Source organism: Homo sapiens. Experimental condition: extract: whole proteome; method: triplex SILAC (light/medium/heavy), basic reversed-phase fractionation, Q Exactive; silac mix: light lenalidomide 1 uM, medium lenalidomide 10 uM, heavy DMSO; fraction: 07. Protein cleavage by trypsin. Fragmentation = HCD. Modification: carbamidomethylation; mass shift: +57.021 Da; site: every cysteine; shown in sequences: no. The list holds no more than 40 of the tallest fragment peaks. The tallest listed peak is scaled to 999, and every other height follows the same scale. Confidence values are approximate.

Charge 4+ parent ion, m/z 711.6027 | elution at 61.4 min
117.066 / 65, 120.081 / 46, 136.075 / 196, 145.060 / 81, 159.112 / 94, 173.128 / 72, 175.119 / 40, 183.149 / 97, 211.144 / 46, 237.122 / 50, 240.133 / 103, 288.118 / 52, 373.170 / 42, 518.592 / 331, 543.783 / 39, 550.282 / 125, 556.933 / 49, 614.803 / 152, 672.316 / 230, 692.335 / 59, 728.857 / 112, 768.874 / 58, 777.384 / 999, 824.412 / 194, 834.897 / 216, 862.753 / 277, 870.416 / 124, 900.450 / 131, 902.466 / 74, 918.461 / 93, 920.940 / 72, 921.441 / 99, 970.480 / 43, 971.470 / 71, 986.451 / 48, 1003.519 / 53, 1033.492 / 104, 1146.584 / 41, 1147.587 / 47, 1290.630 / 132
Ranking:
  GSLDYRPLTTADPIDEHRICVCVR | high, 99%
Intensity explained: 87% | Backbone bonds with an ion: 14 of 23 | Protein match: Kinesin-like protein KIF2A (KIF2A, O00139) | Precursor neutral mass: 2842.382 Da
Fragment matches: 175.12 [y1+ +R], 550.28 [y8++], 614.80 [y9++ +E], 672.32 [y10++ +D], 728.86 [y11++ +I], 777.38 [y12++ +P], 518.59 [y12+++], 834.90 [y13++ +D], 556.93 [y13+++], 870.42 [y14++ +A], 920.94 [y15++ +T], 971.47 [y16++ +T], 824.41 [y20+++], 862.75 [y21+++ +D], 900.45 [y22+++ +L], 145.06 [b2+ +GS], 373.17 [b4+ +LD], 692.34 [b6+ +YR], 902.47 [b8+ +PL], 1003.52 [b9+ +T], 1290.63 [b12+ +TAD], 768.87 [y12-NH3++], 240.13 [b3-H2O+], 543.78 [b10-H2O++], 117.07 [a2+], 183.15 [int(PL-CO)], 211.14 [int(PL)], 288.12 [int(TAD)], 136.08 [immonium Y], 921.44 [y15++ isotope]